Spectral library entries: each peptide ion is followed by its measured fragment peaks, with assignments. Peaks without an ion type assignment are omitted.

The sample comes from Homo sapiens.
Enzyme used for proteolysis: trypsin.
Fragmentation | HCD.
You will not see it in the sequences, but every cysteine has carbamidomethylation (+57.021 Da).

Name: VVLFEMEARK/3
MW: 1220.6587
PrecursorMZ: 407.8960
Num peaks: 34
102.056 5 imm. E
104.054 3 imm. M
120.082 90 imm. F
129.103 7 y1-H2O+
130.087 5 y1-NH3+
147.113 8 y1+
171.150 100 a2+
185.166 24 internal VL-CO
199.145 26 b2+
213.161 12 internal VL
233.098 3 internal EM-CO
233.166 76 internal LF-CO
249.124 21 internal FE-CO
261.092 3 internal EM
261.161 25 internal LF
277.119 18 internal FE
286.188 2 y2-NH3+
303.215 4 y2+
312.229 2 b3+
317.672 5 y5++
373.188 15 y6-H2O++
374.253 25 y3+
382.193 6 y6++
390.203 6 internal LFE
455.728 31 y7++
503.297 22 y4+
512.271 21 y8++
561.805 5 y9++
616.327 2 y5-H2O+
634.337 52 y5+
746.347 5 y6-NH3+
763.380 73 y6+
910.448 38 y7+
1023.532 2 y8+
Est. probability: 0.99

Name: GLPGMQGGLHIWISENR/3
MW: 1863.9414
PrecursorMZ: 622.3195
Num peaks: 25
101.070 9 imm. Q
102.055 8 imm. E
110.071 45 imm. H
127.087 8 internal PG-CO
143.118 73 a2+
155.081 33 internal PG
159.092 10 imm. W
171.113 18 b2+
175.119 14 y1+
286.125 13 internal PGM
289.164 18 y2+
505.235 35 y4+
527.784 10 y8++
565.616 55 y15+++
565.952 64 y15+++ 13C
612.836 8 y10++
618.321 42 y5+
641.319 29 b7+
696.856 25 y12-NH3++
705.365 18 y12++
770.886 31 y13++
799.399 81 y14++
804.399 100 y6+
847.924 77 y15++
917.482 36 y7+
Est. probability: 0.99